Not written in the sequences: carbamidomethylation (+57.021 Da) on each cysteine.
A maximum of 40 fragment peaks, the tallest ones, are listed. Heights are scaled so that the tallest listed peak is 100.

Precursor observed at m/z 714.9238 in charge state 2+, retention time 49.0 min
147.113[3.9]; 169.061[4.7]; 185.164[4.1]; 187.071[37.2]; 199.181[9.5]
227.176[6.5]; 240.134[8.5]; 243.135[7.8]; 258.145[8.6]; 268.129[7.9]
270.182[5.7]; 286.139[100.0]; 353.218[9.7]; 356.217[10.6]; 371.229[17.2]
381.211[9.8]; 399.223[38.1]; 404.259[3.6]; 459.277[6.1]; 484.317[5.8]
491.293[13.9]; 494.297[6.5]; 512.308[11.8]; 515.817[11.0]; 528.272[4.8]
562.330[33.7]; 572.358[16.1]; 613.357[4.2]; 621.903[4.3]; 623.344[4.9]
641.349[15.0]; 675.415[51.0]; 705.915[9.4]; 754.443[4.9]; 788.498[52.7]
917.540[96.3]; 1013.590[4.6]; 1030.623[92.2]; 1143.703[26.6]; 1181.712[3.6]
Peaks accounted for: 147.113 y_1 +K | 404.259 y_3 +RT | 491.293 y_4 +S | 562.330 y_5 +A | 675.415 y_6 +L | 788.498 y_7 +I | 917.540 y_8 +E | 459.277 y_8++ | 1030.623 y_9 +I | 515.817 y_9++ | 1143.703 y_10 +I | 572.358 y_10++ | 187.071 b_2 +EG | 286.139 b_3 +V | 399.223 b_4 +I | 512.308 b_5 +I | 641.349 b_6 +E | 1013.590 y_9-NH3 | 169.061 b_2-H2O | 268.129 b_3-H2O | 381.211 b_4-H2O | 494.297 b_5-H2O | 623.344 b_6-H2O | 258.145 a_3 | 371.229 a_4 | 613.357 a_6 | 705.915 p-H2O++ | 199.181 internal-II-CO | 227.176 internal-II | 243.135 internal-IE | 270.182 internal-GVI | 356.217 internal-IIE
Possible peptides: {"EGVIIEILASRTK": "very high"}
PTMs: none | Elemental formula: C63H113N17O20 | Backbone bonds with an ion: 10 of 12 | Neutral mass: 1427.833 Da

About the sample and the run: Taxonomy: Homo sapiens. The enzyme used for digestion was trypsin. The peptide ions were fragmented by HCD.